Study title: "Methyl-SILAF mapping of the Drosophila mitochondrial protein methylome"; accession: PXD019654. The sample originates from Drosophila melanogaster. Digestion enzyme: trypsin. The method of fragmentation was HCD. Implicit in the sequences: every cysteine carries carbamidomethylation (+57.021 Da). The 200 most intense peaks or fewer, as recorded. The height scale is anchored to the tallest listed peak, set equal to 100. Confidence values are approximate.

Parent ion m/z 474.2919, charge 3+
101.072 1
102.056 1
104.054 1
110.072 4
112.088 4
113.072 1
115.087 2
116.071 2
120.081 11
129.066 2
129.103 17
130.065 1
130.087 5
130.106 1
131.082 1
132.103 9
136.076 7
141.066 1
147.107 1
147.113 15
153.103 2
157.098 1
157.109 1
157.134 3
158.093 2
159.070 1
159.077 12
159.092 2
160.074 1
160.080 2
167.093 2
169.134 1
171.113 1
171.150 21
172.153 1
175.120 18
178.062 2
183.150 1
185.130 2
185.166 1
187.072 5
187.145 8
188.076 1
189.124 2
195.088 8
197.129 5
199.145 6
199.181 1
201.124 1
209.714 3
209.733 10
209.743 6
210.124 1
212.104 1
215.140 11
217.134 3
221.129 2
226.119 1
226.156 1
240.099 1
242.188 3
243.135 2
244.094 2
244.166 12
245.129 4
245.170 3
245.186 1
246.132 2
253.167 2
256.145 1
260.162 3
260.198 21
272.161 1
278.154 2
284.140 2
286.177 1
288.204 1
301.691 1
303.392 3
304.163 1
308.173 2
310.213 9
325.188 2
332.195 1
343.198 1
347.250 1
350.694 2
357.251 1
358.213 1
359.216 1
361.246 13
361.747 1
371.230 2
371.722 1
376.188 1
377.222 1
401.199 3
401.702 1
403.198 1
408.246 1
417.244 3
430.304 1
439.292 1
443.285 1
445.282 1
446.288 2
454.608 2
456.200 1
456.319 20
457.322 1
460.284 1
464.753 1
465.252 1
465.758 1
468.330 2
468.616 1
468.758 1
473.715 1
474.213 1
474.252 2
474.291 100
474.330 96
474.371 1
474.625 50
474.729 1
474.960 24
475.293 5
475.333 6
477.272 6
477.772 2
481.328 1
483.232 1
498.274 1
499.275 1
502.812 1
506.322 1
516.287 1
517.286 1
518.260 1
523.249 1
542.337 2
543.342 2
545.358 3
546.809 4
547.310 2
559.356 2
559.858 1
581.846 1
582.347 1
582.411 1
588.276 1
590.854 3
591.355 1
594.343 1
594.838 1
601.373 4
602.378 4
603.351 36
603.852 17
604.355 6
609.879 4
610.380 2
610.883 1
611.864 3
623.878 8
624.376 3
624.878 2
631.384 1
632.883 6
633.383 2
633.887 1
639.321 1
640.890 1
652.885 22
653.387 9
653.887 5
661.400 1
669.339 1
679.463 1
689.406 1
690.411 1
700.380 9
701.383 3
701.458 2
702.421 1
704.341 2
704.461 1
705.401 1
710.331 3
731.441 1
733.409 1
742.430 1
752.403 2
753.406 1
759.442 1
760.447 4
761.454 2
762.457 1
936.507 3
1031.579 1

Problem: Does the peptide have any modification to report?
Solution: Nope.

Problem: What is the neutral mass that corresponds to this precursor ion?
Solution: Multiplying (m/z − 1.00728) by 3 gives a neutral mass of 1419.854 Da.

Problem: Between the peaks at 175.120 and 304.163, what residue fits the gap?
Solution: Observed difference: 129.043. Matching residue: glutamate (E). Residue mass: 129.043.

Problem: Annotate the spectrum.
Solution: 175.120 y1 +R; 304.163 y2 +E; 417.244 y3 +L; 700.380 y5 +PW; 350.694 y5++; 477.272 y7++ +PR; 611.864 y9++ +LR; 408.246 y9+++; 661.400 y10++ +V; 199.145 b2 +VV; 468.330 b4 +LR; 361.246 b6++ +PR; 502.812 b8++ +PW; 559.356 b9++ +L; 623.878 b10++ +E; 157.109 y1-H2O; 158.093 y1-NH3; 936.507 y7-NH3; 468.758 y7-NH3++; 546.809 y8-NH3++; 603.351 y9-NH3++; 652.885 y10-NH3++; 226.156 b4-NH3++; 704.461 b6-NH3; 171.150 a2; 468.616 precursor-NH3+++; 474.291 precursor+++; 102.056 imm. E; 112.088 imm. R-NH3; 159.092 imm. W; 172.153 a2 13C; 361.747 b6++ 13C; 474.625 precursor+++ 13C; 474.960 precursor+++ 13C2; 475.293 precursor+++ 13C3; 477.772 y7++ 13C; 547.310 y8-NH3++ 13C; 559.858 b9++ 13C; 603.852 y9-NH3++ 13C; 604.355 y9-NH3++ 13C2; 624.376 b10++ 13C; 624.878 b10++ 13C2; 653.387 y10-NH3++ 13C; 653.887 y10-NH3++ 13C2; 701.383 y5 13C

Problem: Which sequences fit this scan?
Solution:
1) VVLRPRPWLER | 0.99